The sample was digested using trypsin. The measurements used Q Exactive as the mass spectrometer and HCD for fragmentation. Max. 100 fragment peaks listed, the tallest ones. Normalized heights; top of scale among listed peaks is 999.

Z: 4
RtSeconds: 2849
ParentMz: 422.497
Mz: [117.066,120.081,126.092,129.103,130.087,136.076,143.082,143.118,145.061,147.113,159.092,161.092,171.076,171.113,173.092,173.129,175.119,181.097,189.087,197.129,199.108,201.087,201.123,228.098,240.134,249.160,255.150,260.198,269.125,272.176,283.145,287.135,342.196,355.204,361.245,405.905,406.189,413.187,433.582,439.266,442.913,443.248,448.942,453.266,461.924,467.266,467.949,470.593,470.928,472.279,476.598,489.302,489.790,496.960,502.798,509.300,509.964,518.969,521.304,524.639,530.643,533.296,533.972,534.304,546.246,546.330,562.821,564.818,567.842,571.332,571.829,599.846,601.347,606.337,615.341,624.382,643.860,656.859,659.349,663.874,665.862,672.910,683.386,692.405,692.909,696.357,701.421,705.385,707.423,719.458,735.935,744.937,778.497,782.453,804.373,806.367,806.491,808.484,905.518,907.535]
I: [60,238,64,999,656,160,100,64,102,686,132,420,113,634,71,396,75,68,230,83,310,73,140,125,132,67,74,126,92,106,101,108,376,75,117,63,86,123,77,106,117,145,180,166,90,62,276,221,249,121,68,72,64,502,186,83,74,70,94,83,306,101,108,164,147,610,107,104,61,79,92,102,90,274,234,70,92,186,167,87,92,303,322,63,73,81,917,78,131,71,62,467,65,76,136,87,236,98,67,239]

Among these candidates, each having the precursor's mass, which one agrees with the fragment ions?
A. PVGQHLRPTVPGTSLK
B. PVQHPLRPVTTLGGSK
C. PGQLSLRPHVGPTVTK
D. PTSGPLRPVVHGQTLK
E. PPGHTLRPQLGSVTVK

The peptide is PTSGPLRPVVHGQTLK (D). Matched b and y ion counts: 7 for A, 3 for B, 6 for C, 27 for D and 2 for E.

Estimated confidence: 99%
Annotation: 117.066 internal SG-CO | 129.103 y1-H2O | 130.087 y1-NH3 | 145.061 internal SG | 147.113 y1 | 161.092 internal TS-CO | 171.076 internal TS-H2O | 171.113 a2 | 181.097 b2-H2O | 189.087 internal TS | 197.129 internal PV | 199.108 b2 | 260.198 y2 | 269.125 internal GQT-H2O | 287.135 internal GQT | 342.196 y6 2+ | 355.204 b7 2+ | 361.245 y3 | 442.913 b13 3+ | 443.248 b13 3+ iso1 | 448.942 y12 3+ | 453.266 b9 2+ | 467.949 y13 3+ | 472.279 y4-NH3 | 476.598 b14 3+ | 489.302 y4 | 489.790 y9 2+ | 496.960 y14 3+ | 502.798 b10 2+ | 530.643 y15 3+ | 546.330 y5 | 567.842 y10 2+ | 571.332 b11 2+ | 571.829 b11 2+ iso1 | 624.382 y11 2+ | 663.874 b13 2+ | 672.910 y12 2+ | 683.386 y6 | 692.909 y13-NH3 2+ | 701.421 y13 2+ | 705.385 b14-H2O 2+ | 735.935 y14-H2O 2+ | 744.937 y14 2+ | 782.453 y7 | 905.518 b9